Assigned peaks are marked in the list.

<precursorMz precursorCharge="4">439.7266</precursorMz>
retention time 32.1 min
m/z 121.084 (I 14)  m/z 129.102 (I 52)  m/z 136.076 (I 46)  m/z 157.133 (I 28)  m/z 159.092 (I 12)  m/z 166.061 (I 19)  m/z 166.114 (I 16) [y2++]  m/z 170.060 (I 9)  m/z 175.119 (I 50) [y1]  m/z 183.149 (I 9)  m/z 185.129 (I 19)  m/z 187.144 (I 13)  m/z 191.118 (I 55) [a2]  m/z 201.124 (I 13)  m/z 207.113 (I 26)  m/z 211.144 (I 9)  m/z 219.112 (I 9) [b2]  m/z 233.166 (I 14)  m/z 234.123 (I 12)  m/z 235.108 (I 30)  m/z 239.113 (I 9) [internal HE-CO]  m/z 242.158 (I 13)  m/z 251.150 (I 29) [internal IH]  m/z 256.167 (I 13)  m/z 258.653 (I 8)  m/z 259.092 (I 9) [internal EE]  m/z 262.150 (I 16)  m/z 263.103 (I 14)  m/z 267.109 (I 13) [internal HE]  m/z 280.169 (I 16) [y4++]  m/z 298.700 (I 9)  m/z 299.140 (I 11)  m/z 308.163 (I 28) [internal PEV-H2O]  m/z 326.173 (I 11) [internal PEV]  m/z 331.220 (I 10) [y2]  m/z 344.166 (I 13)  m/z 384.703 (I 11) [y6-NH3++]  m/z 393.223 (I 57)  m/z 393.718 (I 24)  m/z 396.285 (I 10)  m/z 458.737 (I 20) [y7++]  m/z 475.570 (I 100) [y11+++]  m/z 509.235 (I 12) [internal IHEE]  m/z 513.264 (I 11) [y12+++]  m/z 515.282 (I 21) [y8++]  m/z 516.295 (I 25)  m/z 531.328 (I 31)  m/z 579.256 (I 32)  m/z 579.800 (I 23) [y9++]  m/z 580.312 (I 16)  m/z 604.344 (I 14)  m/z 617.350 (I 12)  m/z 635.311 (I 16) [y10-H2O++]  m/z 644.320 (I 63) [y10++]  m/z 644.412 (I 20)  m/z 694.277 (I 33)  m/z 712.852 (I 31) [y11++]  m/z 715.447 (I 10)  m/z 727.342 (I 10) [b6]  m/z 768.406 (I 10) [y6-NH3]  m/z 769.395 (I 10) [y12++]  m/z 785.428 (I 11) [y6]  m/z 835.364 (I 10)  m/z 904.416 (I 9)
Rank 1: AFIHEELMPEVERR 0.99
Modifications: none | Molecular formula: C77H122N22O23S | Calculated monoisotopic mass: 1754.8774 Da | Matched intensity: 45% | Backbone bonds with an ion: 10 of 13 | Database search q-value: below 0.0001 | Order taken from the database: A1-F2, P9-E10, V11-E12

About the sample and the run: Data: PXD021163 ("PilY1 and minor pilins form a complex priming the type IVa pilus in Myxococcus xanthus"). The origin of the sample is Myxococcus xanthus DK 1622. Sample details: strain: DK1622 derivative. The proteins were cleaved with trypsin. The experiment used Q Exactive as its mass spectrometer.